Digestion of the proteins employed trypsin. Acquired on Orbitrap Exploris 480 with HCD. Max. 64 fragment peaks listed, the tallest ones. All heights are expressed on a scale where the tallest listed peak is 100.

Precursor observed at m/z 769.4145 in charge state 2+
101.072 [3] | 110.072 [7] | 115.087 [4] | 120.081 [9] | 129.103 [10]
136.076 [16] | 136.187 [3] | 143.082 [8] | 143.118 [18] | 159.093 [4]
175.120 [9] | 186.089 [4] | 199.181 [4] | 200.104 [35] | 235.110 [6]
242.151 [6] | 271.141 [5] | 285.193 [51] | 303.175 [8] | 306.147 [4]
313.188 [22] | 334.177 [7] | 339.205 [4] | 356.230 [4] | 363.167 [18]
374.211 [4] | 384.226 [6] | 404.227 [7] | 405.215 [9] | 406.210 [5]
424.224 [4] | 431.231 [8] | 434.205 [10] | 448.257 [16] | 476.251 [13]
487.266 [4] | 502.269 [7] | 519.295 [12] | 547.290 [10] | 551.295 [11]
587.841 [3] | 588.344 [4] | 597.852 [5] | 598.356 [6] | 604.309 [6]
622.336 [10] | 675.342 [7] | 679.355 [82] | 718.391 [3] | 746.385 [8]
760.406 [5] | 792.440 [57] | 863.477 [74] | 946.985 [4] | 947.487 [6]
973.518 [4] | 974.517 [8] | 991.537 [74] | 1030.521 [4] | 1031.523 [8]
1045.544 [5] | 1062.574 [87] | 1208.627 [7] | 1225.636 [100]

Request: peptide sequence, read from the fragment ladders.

The neutral mass calculated from the precursor m/z 769.4145 and charge 2+ is 1536.814 Da.

Reading from the C-terminal end, the y series starts at water plus a proton (19.018):
y1 175.120: +156.102 = R
y? 303.175: +128.055 = perhaps Q, or A + G (order unknown)
y? 404.227: +101.052 = T
y? 551.295: +147.068 = F
y? 622.336: +71.041 = A
y? 679.355: +57.019 = G
y? 792.440: +113.085 = L/I
y? 863.477: +71.037 = A
y? 991.537: +128.060 = Q
y? 1062.574: +71.037 = A
y? 1225.636: +163.062 = Y
Beyond the last y ion, up to the whole peptide (MH+): 312.19 = a gap consistent with R + R

b ladder, starting at 1.007 for a proton, read from the N-terminus:
b2 143.082: +142.075 = a gap consistent with A + A
b3 200.104: +57.022 = G
b4 313.188: +113.084 = L/I
b5 476.251: +163.063 = Y
b6 547.290: +71.039 = A
b7 675.342: +128.052 = Q
b8 746.385: +71.043 = A

Reading, N- to C-terminus: [gap 142.075]GLYAQALGAFT[gap 128.055]R (unresolved stretches are given as masses). L is written for L/I.

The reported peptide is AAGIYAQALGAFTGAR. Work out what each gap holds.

- AA: calculated 142.074, observed 142.075
- GA: calculated 128.059, observed 128.055
Total: 1536.805 Da calculated, 1536.814 Da from the precursor.

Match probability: 0.99
Peak annotations: 101.072: imm Q | 115.087: a2 | 120.081: imm F | 136.076: imm Y | 143.082: b2 | 175.120: y1 | 200.104: b3 | 235.110: internal YA | 242.151: internal AGI | 271.141: internal AQA | 285.193: a4 | 303.175: y3 | 306.147: internal FTG | 313.188: b4 | 334.177: internal GIY | 363.167: internal YAQ | 384.226: internal AQAL | 404.227: y4 | 405.215: internal AGIY | 434.205: internal YAQA | 448.257: a5 | 476.251: b5 | 487.266: y10-H2O++ | 519.295: a6 | 547.290: b6 | 551.295: y5 | 622.336: y6 | 675.342: b7 | 679.355: y7 | 718.391: a8 | 746.385: b8 | 760.406: precursor-H2O++ | 792.440: y8 | 863.477: y9 | 973.518: y10-H2O | 974.517: y10-NH3 | 991.537: y10 | 1045.544: y11-NH3 | 1062.574: y11 | 1225.636: y12